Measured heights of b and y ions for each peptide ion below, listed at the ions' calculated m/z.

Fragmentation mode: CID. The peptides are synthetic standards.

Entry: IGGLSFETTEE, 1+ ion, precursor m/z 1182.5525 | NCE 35
378.151 3 y3
479.198 4 y4
575.319 9 b6
608.241 12 y5
704.361 36 b7
755.309 20 y6
805.409 20 b8
842.341 14 y7
906.457 25 b9
955.425 7 y8
1012.447 19 y9
1035.499 100 b10
1069.468 7 y10

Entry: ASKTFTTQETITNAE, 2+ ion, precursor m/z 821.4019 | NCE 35
287.171 6 b3
333.140 3 y3
388.219 4 b4
433.224 2 b8^2
434.188 28 y4
535.287 20 b5
547.272 8 y5
548.269 3 b10^2
604.812 3 b11^2
636.335 24 b6
648.320 20 y6
655.335 4 b12^2
712.357 11 b13^2
737.383 22 b7
742.367 7 y13^2
747.875 57 b14^2
777.362 28 y7
785.883 10 y14^2
865.441 26 b8
905.421 23 y8
994.484 39 b9
1006.469 24 y9
1095.532 22 b10
1107.516 39 y10
1208.616 100 b11
1254.585 7 y11
1309.663 13 b12
1355.633 7 y12
1423.706 2 b13

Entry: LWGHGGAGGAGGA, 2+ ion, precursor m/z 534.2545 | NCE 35
204.098 14 y3
275.135 8 y4
300.171 34 b2
304.651 3 b6^2
332.156 11 y5
340.169 2 b7^2
357.192 2 b3
368.680 6 b8^2
384.673 4 y11^2
389.178 20 y6
397.191 9 b9^2
432.709 25 b10^2
460.215 13 y7
461.220 88 b11^2
477.712 41 y12^2
489.731 93 b12^2
494.251 36 b4
517.237 67 y8
551.273 8 b5
574.258 18 y9
608.294 4 b6
679.331 41 b7
711.317 9 y10
736.353 20 b8
768.338 100 y11
793.374 20 b9
864.411 87 b10
921.433 23 b11
954.418 8 y12
978.454 5 b12

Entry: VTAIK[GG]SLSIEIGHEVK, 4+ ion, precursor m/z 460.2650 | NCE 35
147.113 1 y1
201.123 8 b2
246.181 3 y2
272.160 2 b3
314.195 5 b5^2
337.854 2 y9^3
341.698 2 y6^2
357.711 6 b6^2
375.224 2 y3
385.245 8 b4
404.559 1 y11^3
406.219 4 y7^2
414.253 9 b7^2
485.272 15 y12^3
506.277 100 y9^2
512.283 1 y4
514.311 1 b9^2
522.966 8 y13^3
531.626 2 b14^3
546.646 68 y14^3
562.819 8 y10^2
569.304 5 y5
580.328 22 y15^3
606.335 18 y11^2
627.382 2 b5
682.388 2 y6
714.414 2 b6
727.404 2 y12^2
811.431 1 y7

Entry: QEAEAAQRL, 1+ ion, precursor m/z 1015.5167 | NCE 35
329.146 2 b3
416.262 4 y3
529.225 3 b5
558.336 65 y5
728.321 3 b7
758.416 100 y7
884.422 37 b8
887.458 3 y8

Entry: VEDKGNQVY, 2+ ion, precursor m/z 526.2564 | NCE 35
182.081 32 y1
229.118 17 b2
281.150 23 y2
344.145 4 b3
354.687 2 y6^2
386.185 38 b7^2
409.208 5 y3
435.719 100 b8^2
472.240 6 b4
476.722 3 y8^2
580.273 2 y5
643.305 8 b6
708.367 2 y6
771.363 66 b7
823.394 40 y7
870.432 64 b8
952.437 3 y8

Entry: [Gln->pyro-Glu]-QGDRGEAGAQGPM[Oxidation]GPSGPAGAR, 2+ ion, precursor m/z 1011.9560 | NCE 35
303.178 2 y3
440.189 6 b4
471.267 4 y5
497.210 4 b5
528.289 10 y6
599.785 2 y13^2
615.321 2 y7
626.253 23 b6
627.762 6 b13^2
697.290 7 b7
699.333 2 y16^2
704.799 1 b15^2
712.374 11 y8
754.311 5 b8
769.395 19 y9
776.826 1 b17^2
792.365 2 y18^2
825.349 12 b9
870.416 100 y19^2
889.382 3 b20^2
916.431 2 y10
924.900 2 b21^2
927.929 3 y20^2
953.407 26 b10
956.440 2 y21^2
1070.505 14 y12
1107.481 2 b12
1198.563 4 y13
1254.517 7 b13
1269.600 3 y14
1311.538 5 b14
1326.622 6 y15
1397.659 13 y16
1495.623 4 b16
1526.702 1 y17
1552.645 3 b17
1583.723 6 y18
1720.734 2 b19
1848.793 4 b21

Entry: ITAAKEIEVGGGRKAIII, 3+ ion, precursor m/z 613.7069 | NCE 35
215.139 5 b2
243.158 2 b5^2
245.186 7 y2
286.176 2 b3
357.213 4 b4
358.270 2 y3
364.221 1 b7^2
385.766 3 y7^2
414.277 4 y8^2
428.742 2 b8^2
429.307 3 y4
442.787 8 y9^2
478.277 3 b9^2
485.308 4 b5
492.322 45 y10^2
506.787 2 b10^2
535.298 2 b11^2
556.843 15 y11^2
557.402 2 y5
563.809 10 b12^2
641.859 5 b13^2
677.906 25 y13^2
705.907 3 b14^2
713.503 3 y6
727.435 10 b7
741.425 42 b15^2
770.525 2 y7
777.472 32 y15^2
797.967 85 b16^2
812.991 100 y16^2
827.546 10 y8
854.509 27 b17^2
856.477 31 b8
863.515 36 y17^2
884.568 11 y9
955.546 4 b9
983.636 4 y10
1012.567 2 b10
1112.679 1 y11

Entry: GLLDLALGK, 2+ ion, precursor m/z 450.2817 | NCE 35
147.113 3 y1
171.113 25 b2
204.134 10 y2
284.197 14 b3
317.218 10 y3
365.229 28 y7^2
388.255 14 y4
399.224 9 b4
421.771 9 y8^2
501.340 10 y5
512.308 10 b5
583.345 10 b6
616.366 53 y6
696.429 13 b7
729.451 100 y7
753.451 2 b8

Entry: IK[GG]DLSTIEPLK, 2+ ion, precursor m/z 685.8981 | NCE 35
260.197 1 y2
356.229 10 b2
357.250 36 y3
471.256 15 b3
486.292 14 y4
556.303 2 b9^2
584.340 11 b4
599.376 8 y5
612.845 1 b10^2
629.356 44 y10^2
671.372 6 b5
700.424 12 y6
772.420 4 b6
787.456 31 y7
885.504 11 b7
900.540 24 y8
1014.547 25 b8
1015.567 100 y9
1111.599 2 b9
1224.683 5 b10
1257.705 2 y10

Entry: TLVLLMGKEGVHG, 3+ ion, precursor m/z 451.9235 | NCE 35
213.098 1 y2
215.139 13 b2
314.207 2 b3
342.177 1 y7^2
407.697 5 y8^2
427.292 3 b4
428.770 1 b8^2
464.239 5 y9^2
498.231 1 y5
520.781 14 y10^2
521.802 9 b10^2
570.316 100 y11^2
571.336 73 b11^2
626.858 5 y12^2
639.866 2 b12^2
683.347 1 y7

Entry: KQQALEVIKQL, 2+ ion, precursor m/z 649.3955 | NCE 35
257.161 4 b2
260.160 17 y2
385.219 3 b3
388.255 28 y3
399.229 2 b7^2
456.257 4 b4
501.340 17 y4
519.819 6 b9^2
569.341 14 b5
583.848 100 b10^2
585.348 8 y10^2
600.408 12 y5
698.383 15 b6
729.451 12 y6
797.452 37 b7
842.535 7 y7
910.536 94 b8
913.572 8 y8
1038.631 86 b9
1041.630 10 y9
1169.689 11 y10

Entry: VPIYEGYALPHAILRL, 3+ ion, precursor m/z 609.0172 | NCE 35
197.128 4 b2
310.213 4 b3
361.737 8 y6^2
401.287 6 y3
410.264 21 y7^2
466.806 6 y8^2
473.276 4 b4
502.324 6 y9^2
514.371 8 y4
583.856 8 y10^2
585.408 15 y5
602.318 4 b5
612.367 6 y11^2
620.822 4 b11^2
656.340 6 b12^2
676.888 19 y12^2
722.467 6 y6
758.420 100 y13^2
814.962 69 y14^2
819.520 38 y7
822.403 2 b7
863.488 19 y15^2
893.440 6 b8
932.604 6 y8
1003.641 4 y9
1006.524 6 b9